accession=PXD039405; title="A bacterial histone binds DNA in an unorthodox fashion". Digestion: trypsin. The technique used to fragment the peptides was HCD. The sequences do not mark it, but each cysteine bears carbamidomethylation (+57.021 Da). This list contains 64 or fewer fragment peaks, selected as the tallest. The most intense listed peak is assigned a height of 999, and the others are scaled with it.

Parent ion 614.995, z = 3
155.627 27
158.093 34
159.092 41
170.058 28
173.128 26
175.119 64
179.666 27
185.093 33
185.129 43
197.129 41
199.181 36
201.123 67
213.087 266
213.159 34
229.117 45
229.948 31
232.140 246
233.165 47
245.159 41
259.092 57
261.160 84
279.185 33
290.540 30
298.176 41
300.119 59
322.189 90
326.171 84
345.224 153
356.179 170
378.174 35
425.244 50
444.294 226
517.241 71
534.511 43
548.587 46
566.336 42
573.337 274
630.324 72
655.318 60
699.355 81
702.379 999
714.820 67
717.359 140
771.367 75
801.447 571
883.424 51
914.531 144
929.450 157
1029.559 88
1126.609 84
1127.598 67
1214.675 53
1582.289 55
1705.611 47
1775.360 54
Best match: AAM[Oxidation]GGLLSPDIVEEVLGR
Certainty: confident, 99%
Modifications: oxidation on M3; Molecular formula: C79H135N21O27S; Theoretical neutral mass: 1841.9557 Da; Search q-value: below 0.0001; Taxon: Bdellovibrio bacteriovorus
Peak labels: 158.09 (y1-NH3) | 173.13 (int LS-CO) | 175.12 (y1) | 185.09 (int SP) | 201.12 (int LS) | 213.09 (int PD) | 213.16 (int IV) | 229.12 (int DI) | 232.14 (y2) | 259.09 (int EE) | 298.18 (int LSP) | 300.12 (int SPD) | 326.17 (int PDI) | 345.22 (y3) | 444.29 (y4) | 517.24 (b6) | 573.34 (y5) | 630.32 (b7) | 699.36 (b8-H2O) | 702.38 (y6) | 717.36 (b8) | 801.45 (y7) | 914.53 (y8) | 929.45 (b10) | 1029.56 (y9) | 1126.61 (y10)